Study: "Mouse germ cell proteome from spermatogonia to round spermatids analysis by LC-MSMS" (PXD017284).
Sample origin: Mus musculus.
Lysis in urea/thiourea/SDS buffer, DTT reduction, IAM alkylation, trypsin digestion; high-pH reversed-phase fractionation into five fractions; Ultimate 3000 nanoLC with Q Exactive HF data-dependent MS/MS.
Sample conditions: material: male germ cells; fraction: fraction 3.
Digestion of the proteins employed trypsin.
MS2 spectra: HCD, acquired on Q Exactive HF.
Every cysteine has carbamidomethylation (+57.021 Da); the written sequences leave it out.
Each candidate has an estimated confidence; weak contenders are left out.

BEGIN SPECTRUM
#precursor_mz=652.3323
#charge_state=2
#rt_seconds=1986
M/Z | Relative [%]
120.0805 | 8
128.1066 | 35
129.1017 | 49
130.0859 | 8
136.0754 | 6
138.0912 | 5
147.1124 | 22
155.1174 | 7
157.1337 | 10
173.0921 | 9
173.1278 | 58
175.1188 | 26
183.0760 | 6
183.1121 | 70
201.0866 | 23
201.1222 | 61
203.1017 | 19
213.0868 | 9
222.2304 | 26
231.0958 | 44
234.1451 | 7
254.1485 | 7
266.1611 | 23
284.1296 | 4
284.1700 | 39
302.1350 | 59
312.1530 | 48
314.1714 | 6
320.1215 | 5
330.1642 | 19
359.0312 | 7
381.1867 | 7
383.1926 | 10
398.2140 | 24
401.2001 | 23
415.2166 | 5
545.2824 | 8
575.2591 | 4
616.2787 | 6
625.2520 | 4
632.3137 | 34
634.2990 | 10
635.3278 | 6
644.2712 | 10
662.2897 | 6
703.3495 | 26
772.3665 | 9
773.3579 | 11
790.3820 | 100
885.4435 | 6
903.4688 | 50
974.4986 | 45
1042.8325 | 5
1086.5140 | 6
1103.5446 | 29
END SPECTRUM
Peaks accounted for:
- 147.1124: y1 +K
- 284.1700: y2 +H
- 398.2140: y3 +N
- 545.2824: y4 +F
- 632.3137: y5 +S
- 703.3495: y6 +A
- 790.3820: y7 +S
- 903.4688: y8 +L
- 974.4986: y9 +A
- 1103.5446: y10 +E
- 201.1222: b2 +VT
- 330.1642: b3 +E
- 401.2001: b4 +A
- 129.1017: y1-H2O
- 130.0859: y1-NH3
- 266.1611: y2-H2O
- 381.1867: y3-NH3
- 772.3665: y7-H2O
- 773.3579: y7-NH3
- 885.4435: y8-H2O
- 1086.5140: y10-NH3
- 183.1121: b2-H2O
- 312.1530: b3-H2O
- 383.1926: b4-H2O
- 173.1278: a2
- 173.0921: internal EA-CO
- 183.0760: internal EA-H2O
- 201.0866: internal EA
- 203.1017: internal TE-CO
- 213.0868: internal TE-H2O
- 231.0958: internal TE
- 302.1350: internal TEA
- 314.1714: internal EAL
- 415.2166: internal TEAL
- 120.0805: immonium F
First choice: VTEALSASFNHK (0.99)
Calculated mass: 1302.6568 Da; Cleavages seen: 10 of 11; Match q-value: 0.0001; Species: Mus musculus; Measured neutral mass: 1302.650 Da; Residues the ladder does not order: V1-T2